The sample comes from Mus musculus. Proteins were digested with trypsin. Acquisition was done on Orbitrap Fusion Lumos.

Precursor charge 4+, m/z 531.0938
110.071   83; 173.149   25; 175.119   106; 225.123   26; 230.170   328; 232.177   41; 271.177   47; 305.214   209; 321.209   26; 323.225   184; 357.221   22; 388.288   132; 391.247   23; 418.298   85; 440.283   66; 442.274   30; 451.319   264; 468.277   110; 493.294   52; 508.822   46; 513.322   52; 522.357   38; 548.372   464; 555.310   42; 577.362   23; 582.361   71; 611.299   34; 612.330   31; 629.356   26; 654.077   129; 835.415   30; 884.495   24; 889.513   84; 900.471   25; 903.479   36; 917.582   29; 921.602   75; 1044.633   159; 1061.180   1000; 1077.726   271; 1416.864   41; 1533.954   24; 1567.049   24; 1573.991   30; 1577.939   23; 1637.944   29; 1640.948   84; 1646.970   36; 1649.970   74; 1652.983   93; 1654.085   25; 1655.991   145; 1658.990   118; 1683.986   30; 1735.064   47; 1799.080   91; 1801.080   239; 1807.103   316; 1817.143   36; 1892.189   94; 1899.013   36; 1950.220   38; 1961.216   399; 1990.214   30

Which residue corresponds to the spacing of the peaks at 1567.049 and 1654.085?
The match is serine (S): gap 87.036, residue mass 87.032.

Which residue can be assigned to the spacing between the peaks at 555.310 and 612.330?
The difference is 57.020, which corresponds to glycine (G), residue mass 57.021.

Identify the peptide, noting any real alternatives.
{"[TMTpro]-YSGK[TMTpro]PK[TMTpro]PK[TMTpro]": "very strong"}

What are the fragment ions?
- whole tag, 305.214
- a1, 440.283
- y1, 451.319
- b1, 468.277
- y2, 548.372
- b2, 555.310
- internal SGK[TMTpro], 577.362
- b3, 612.330
- b4, 1044.633
- precursor(2+), 1061.180
- y4, 1077.726
- y6, 1567.049
- b6, 1573.991
- y7, 1654.085

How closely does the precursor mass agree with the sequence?
theoretical_mz=531.0939; error=-0.1 ppm.